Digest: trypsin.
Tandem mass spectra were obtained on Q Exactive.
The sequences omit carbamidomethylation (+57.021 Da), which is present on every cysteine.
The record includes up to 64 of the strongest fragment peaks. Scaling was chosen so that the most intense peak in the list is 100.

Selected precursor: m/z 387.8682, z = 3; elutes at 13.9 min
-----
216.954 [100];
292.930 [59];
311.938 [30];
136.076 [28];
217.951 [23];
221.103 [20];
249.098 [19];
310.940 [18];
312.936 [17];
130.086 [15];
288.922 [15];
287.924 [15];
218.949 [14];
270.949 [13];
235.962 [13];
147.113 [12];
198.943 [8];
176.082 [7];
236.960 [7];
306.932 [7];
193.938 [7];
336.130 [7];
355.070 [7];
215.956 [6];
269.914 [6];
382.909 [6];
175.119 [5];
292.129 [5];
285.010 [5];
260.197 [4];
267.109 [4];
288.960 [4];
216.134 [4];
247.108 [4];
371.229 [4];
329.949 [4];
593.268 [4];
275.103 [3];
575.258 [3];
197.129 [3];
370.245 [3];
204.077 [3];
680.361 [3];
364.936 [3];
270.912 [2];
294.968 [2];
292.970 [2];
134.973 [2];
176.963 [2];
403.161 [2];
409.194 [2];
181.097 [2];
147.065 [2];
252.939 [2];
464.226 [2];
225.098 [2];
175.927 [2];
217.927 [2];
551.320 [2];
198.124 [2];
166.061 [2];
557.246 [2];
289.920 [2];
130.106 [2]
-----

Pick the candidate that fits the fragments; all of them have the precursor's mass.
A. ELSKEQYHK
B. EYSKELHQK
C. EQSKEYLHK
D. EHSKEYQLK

Choice D (EHSKEYQLK). The b and y ions that match come to 1 for A, 1 for B, 1 for C and 5 for D.

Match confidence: very high
Labelled peaks:
- y1, 147.113
- y2, 260.197
- y4, 551.320
- y5, 680.361
- b2, 267.109
- y1-17, 130.086
- y3-18, 370.245
- y3-17, 371.229
- b2-18, 249.098
- b3-18, 336.130
- b4-18, 464.226
- b5-18, 593.268
- imm Y, 136.076